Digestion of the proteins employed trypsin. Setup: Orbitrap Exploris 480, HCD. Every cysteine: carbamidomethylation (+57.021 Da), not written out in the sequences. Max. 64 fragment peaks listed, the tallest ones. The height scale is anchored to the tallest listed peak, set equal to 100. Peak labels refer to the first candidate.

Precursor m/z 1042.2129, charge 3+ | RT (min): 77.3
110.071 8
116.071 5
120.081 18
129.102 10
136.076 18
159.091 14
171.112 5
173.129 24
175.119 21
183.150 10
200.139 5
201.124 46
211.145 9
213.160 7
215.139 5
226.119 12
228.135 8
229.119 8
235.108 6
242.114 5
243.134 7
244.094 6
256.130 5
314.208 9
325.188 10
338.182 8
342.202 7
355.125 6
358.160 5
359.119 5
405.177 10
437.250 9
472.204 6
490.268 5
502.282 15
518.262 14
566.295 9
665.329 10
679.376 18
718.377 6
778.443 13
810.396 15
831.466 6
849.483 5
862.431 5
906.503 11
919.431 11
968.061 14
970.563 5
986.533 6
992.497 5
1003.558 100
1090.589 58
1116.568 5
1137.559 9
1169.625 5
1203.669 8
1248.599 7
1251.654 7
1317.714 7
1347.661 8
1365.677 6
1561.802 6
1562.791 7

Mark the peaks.
175.12 (y1), 338.18 (y2), 437.25 (y3), 566.30 (y4), 679.38 (y5), 778.44 (y6), 849.48 (y7), 906.50 (y8), 1003.56 (y9), 502.28 (y9 2+), 1090.59 (y10), 1203.67 (y11), 1317.71 (y12), 1561.80 (y14), 201.12 (b2), 314.21 (b3), 718.38 (b7), 831.47 (b8), 986.53 (y9-NH3), 173.13 (a2), 171.11 (internal GI), 183.15 (internal LP-CO), 200.14 (internal NL-CO), 211.15 (internal LP), 213.16 (internal VL), 215.14 (internal LE-CO), 226.12 (internal PGA), 228.14 (internal NL), 229.12 (internal LD), 242.11 (internal PGS), 243.13 (internal LE), 244.09 (internal EN), 325.19 (internal PGAV), 342.20 (internal ILD), 358.16 (internal LDE), 359.12 (internal DEN), 405.18 (internal PGSY), 472.20 (internal LDEN), 518.26 (internal PGSYI), 665.33 (internal PGSYIF), 120.08 (imm(F)), 136.08 (imm(Y))

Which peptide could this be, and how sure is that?
TVLPGSYIFGSSAGILDENLSPGAVLEVYR
Match probability: 0.99